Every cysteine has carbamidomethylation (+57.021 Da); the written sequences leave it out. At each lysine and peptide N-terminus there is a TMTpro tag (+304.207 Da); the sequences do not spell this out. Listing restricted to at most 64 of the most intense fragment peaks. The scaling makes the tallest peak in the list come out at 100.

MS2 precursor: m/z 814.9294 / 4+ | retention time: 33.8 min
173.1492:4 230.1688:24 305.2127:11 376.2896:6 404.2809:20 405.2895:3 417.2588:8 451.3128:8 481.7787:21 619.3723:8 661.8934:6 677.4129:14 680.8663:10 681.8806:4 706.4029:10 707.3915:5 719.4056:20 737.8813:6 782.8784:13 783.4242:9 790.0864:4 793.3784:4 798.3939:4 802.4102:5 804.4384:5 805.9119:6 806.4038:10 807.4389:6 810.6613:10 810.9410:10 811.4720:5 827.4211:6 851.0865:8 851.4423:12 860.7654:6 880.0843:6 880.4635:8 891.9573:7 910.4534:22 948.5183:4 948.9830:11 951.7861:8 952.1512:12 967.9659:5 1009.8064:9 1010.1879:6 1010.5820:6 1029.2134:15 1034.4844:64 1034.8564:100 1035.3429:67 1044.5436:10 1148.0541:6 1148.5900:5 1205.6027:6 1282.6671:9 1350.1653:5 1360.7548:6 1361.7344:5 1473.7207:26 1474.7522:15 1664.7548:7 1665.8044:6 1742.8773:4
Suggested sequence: VSQSPSKDSEENPATEERPEK (prob. 0.99)
PTMs: only the fixed ones
Calculated mass: 3255.7041 Da
Precursor error: -4.8 ppm
Bond coverage: 12 of 20
Measured neutral mass: 3255.688 Da
What each peak is:
173.1492 4 unknown
230.1688 24 unknown
305.2127 11 intact tag
376.2896 6 a1
404.2809 20 b1
405.2895 3 unknown
417.2588 8 y4(2+)
451.3128 8 y1
481.7787 21 y5(2+)
619.3723 8 b3
661.8934 6 b7(2+)
677.4129 14 y3
680.8663 10 y9(2+)
681.8806 4 unknown
706.4029 10 b4
707.3915 5 unknown
719.4056 20 b8(2+)
737.8813 6 y10(2+)
782.8784 13 unknown
783.4242 9 unknown
790.0864 4 unknown
793.3784 4 unknown
798.3939 4 unknown
802.4102 5 y11(2+)
804.4384 5 unknown
805.9119 6 unknown
806.4038 10 unknown
807.4389 6 unknown
810.6613 10 p-NH3(4+)
810.9410 10 unknown
811.4720 5 unknown
827.4211 6 unknown
851.0865 8 y17(3+)
851.4423 12 unknown
860.7654 6 b18(3+)
880.0843 6 unknown
880.4635 8 unknown
891.9573 7 b11(2+)
910.4534 22 y13(2+)
948.5183 4 unknown
948.9830 11 b12(2+)
951.7861 8 unknown
952.1512 12 unknown
967.9659 5 y14(2+)
1009.8064 9 unknown
1010.1879 6 unknown
1010.5820 6 unknown
1029.2134 15 unknown
1034.4844 64 unknown
1034.8564 100 unknown
1035.3429 67 unknown
1044.5436 10 unknown
1148.0541 6 b16(2+)
1148.5900 5 unknown
1205.6027 6 unknown
1282.6671 9 unknown
1350.1653 5 unknown
1360.7548 6 y9
1361.7344 5 unknown
1473.7207 26 unknown
1474.7522 15 y10
1664.7548 7 unknown
1665.8044 6 unknown
1742.8773 4 unknown

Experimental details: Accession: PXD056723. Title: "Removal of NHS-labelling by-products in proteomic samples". Species in the dataset: Homo sapiens and Bos taurus. Sample conditions: strain: Expi293; material: cell line tryptic peptides; treatment: Tris quench. Proteins were digested with trypsin. Precursors were fragmented using HCD; instrument: Orbitrap Ascend.